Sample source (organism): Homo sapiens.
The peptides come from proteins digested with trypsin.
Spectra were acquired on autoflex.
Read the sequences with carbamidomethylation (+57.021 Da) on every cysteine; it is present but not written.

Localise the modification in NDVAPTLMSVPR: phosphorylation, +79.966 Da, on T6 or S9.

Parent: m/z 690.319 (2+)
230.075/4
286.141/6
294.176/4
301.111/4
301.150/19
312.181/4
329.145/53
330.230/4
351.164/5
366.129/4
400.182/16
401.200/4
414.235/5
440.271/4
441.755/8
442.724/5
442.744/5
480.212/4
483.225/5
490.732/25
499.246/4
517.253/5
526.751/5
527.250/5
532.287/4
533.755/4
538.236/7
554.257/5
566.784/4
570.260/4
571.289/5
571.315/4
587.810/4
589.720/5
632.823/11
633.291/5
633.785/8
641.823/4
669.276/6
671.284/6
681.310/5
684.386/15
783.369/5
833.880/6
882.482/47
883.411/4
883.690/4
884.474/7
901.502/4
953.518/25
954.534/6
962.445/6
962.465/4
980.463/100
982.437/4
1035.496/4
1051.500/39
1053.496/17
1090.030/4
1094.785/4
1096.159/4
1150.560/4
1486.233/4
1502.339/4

y4 at 538.236 and y5 at 669.276 will fit S9 but will not fit T6. S9 is the site: NDVAPTLMS[+79.9663]VPR.

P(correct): 0.99
Matched peaks: y4 (538.236), y5 +M (669.276), y7 +TL (883.411), y8 +P (980.463), y8++ (490.732), y9 +A (1051.500), y10 +V (1150.560), y11++ +D (633.291), b2 +ND (230.075), b3 +V (329.145), b4 +A (400.182), y6-H3PO4 (684.386), y8-H3PO4 (882.482), y8-H2O (962.445), y8-H3PO4++ (441.755), y9-H3PO4 (953.518), y9-H2O++ (517.253), y10-H2O++ (566.784), b5-NH3 (480.212), a3 (301.150), precursor-H2O++ (681.310), int DVA (286.141)